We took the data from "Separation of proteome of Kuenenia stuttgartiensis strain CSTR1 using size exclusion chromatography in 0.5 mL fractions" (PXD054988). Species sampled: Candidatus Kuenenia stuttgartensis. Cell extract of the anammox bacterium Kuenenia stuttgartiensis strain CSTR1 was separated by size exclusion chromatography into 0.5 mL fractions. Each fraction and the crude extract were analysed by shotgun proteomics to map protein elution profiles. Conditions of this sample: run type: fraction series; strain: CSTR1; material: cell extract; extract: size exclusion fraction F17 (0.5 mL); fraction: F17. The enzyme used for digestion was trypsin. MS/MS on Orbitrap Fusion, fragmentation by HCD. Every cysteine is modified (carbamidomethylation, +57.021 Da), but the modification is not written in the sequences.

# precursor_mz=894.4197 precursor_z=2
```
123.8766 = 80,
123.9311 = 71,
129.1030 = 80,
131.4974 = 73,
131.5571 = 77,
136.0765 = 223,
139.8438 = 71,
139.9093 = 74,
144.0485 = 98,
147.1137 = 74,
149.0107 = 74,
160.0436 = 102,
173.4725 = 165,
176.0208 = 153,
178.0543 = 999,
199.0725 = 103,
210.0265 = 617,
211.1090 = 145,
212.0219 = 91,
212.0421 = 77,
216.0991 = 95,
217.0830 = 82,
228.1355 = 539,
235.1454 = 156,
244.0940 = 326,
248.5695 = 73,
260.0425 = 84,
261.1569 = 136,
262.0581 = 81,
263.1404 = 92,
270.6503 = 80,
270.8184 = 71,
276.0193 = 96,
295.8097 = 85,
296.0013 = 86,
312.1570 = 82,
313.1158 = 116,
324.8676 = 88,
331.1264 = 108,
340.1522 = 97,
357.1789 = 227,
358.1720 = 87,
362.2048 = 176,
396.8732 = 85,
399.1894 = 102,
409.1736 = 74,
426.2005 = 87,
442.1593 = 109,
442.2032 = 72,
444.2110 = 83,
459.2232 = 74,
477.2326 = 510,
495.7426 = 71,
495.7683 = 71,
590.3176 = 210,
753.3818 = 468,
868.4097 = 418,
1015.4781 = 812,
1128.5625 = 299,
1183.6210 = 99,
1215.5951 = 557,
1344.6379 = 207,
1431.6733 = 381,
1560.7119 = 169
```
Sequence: INESESLFDYIDTNK
How sure: 99%
Close rivals: none in contention
PTMs: none
Molecular formula: C78H118N18O30
Calculated mass: 1786.8261 Da
Explained intensity: 59%
Backbone bonds with an ion: 13 of 14
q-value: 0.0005
Stretches of unproven order: I1-N2
Marked peaks: 147.1137 (y1), 261.1569 (y2), 362.2048 (y3), 477.2326 (y4), 590.3176 (y5), 753.3818 (y6), 868.4097 (y7), 1015.4781 (y8), 1128.5625 (y9), 1215.5951 (y10), 1344.6379 (y11), 1431.6733 (y12), 1560.7119 (y13), 228.1355 (b2), 357.1789 (b3), 444.2110 (b4), 129.1030 (y1-H2O), 459.2232 (y4-H2O), 211.1090 (b2-NH3), 340.1522 (b3-NH3), 426.2005 (b4-H2O), 199.0725 (ES-H2O internal), 216.0991 (TN internal), 217.0830 (ES internal), 244.0940 (NE internal), 313.1158 (NES-H2O internal), 331.1264 (NES internal), 136.0765 (immonium Y)